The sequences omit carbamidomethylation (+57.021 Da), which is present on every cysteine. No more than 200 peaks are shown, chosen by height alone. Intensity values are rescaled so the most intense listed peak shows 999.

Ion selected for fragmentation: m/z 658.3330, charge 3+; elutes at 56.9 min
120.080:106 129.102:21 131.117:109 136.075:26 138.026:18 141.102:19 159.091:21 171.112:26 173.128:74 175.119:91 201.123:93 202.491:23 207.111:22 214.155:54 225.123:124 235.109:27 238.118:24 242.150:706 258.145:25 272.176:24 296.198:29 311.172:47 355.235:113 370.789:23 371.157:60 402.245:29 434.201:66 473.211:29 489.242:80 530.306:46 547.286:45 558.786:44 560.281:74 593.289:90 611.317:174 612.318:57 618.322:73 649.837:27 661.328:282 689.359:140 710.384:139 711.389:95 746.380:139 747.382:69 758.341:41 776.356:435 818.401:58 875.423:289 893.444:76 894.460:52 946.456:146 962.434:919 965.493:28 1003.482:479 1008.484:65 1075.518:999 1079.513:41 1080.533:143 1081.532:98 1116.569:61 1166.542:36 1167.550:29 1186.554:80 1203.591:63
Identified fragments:
mz,ion
175.119,y1 +R
402.245,y3 +VQ
530.306,y4 +Q
746.380,y6 +SE
893.444,y7 +F
1008.484,y8 +D
1079.513,y9 +A
1166.542,y10 +S
611.317,b5
710.384,b6 +V
894.460,b8 +PS
965.493,b9 +A
1080.533,b10 +D
875.423,y7-H2O
120.080,imm F
612.318,b5 isotope
711.389,b6 isotope
747.382,y6 isotope
1081.532,b10 isotope
1167.550,y10 isotope
Best match: RPLEDVPSADFSEQVQR
ID confidence: probable
Could also be: none close
Mods: none
Formula: C84H133N25O30
Error: +6.2 ppm
Explained intensity: 23%
Backbone bonds with an ion: 10 of 16
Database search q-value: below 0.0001
Protein match: G protein gamma domain-containing protein (TGME49_252880, S8FDT0)
Position in protein: 525-541
Protein's organism: Toxoplasma gondii
Measured neutral mass: 1971.977 Da
Probably co-isolated: LQIWDTAGQER/2 at m/z 658.83, with b2 242.150, b3 355.235, y4 489.242, y5 560.281, y6 661.328, y7 776.356, y8 962.434, y9 1075.518

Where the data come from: Sample source (organism): Toxoplasma gondii ME49. Sample conditions: strain: ME49; extract: in-gel tryptic digest. The enzyme used for digestion was trypsin. Analysis was carried out on Orbitrap Eclipse.